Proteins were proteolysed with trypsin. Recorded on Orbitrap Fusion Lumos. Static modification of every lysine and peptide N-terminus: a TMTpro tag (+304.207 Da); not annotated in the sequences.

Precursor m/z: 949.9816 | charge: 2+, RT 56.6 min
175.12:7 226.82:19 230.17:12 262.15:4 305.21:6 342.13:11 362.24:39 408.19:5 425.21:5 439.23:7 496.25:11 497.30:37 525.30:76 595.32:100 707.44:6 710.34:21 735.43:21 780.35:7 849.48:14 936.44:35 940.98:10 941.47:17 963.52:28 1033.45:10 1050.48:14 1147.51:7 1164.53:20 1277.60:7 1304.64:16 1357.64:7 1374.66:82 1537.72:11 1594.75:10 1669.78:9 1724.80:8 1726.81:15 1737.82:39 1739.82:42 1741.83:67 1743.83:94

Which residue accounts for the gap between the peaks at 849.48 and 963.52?
It works out to 114.04, which fits asparagine (N) (residue mass 114.04).

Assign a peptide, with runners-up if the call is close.
GYPINNPEDVAYSR
Confidence in the match: 0.99

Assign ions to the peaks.
mz,ion
595.32,y5
1374.66,y12
525.30,b2
362.24,b1
497.30,a2
936.44,y8
963.52,b6
710.34,y6
735.43,b4
1164.53,y10
941.47,precursor-NH3++
1304.64,b9
1050.48,y9
849.48,b5
1537.72,y13
342.13,internal-PED
496.25,y4
1033.45,y9-NH3
940.98,precursor-H2O++
175.12,y1
1147.51,y10-NH3
1357.64,y12-NH3
439.23,internal-PINN
1277.60,y11
707.44,a4
305.21,intact tag
408.19,y3-NH3
425.21,y3
262.15,y2

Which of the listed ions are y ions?
y1, y2, y3, y4, y5, y6, y8, y9, y10, y11, y12 and y13.